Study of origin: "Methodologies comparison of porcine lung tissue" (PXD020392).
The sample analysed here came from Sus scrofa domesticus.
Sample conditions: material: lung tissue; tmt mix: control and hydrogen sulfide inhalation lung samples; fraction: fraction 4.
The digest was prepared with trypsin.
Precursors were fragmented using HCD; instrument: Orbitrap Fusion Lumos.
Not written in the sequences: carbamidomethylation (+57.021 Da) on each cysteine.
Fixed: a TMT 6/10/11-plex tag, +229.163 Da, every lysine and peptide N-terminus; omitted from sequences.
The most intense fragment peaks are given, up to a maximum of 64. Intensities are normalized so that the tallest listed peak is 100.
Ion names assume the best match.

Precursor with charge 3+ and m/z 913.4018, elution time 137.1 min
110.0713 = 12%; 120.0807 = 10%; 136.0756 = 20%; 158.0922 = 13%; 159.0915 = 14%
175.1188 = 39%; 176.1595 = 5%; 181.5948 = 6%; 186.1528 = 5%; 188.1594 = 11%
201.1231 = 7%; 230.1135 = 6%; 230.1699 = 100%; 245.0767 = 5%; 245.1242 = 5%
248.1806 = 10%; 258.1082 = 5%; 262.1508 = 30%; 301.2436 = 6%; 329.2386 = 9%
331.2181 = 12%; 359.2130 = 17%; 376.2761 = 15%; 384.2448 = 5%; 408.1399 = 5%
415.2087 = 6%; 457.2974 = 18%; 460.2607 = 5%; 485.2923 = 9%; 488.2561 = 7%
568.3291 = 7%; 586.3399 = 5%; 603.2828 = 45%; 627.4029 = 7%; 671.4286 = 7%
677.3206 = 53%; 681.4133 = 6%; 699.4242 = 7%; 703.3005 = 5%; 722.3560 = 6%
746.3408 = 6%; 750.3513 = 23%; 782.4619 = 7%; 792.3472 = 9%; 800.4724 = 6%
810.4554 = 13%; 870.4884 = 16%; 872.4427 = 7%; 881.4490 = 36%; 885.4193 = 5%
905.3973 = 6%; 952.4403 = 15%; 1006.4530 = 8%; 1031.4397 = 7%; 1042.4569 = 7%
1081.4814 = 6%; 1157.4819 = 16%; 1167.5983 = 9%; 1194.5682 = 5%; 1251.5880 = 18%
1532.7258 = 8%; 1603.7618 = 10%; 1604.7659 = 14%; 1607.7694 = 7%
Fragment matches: 175.1188 [y(1)] | 262.1508 [y(2)] | 677.3206 [y(6)] | 792.3472 [y(7)] | 359.2130 [b(1)] | 488.2561 [b(2)] | 603.2828 [b(3)] | 750.3513 [b(4)] | 1042.4569 [b(6)] | 1157.4819 [b(7)] | 1031.4397 [b(14)^2] | 158.0922 [y(1)-NH3] | 245.1242 [y(2)-NH3] | 331.2181 [a(1)] | 460.2607 [a(2)] | 722.3560 [a(4)] | 408.1399 [YED internal] | 120.0807 [immonium F] | 136.0756 [immonium Y] | 230.1699 [cleaved tag]
Sequence: EEDFYEDLDRFEEN[Deamidated]GTQESR (99%)
Chemical formula: C113[13C]4H169N28[15N]O47 | Calculated mass: 2737.1830 Da | Precursor error: +0.2 ppm | Explained intensity: 52% | Bond coverage: 10 of 19 | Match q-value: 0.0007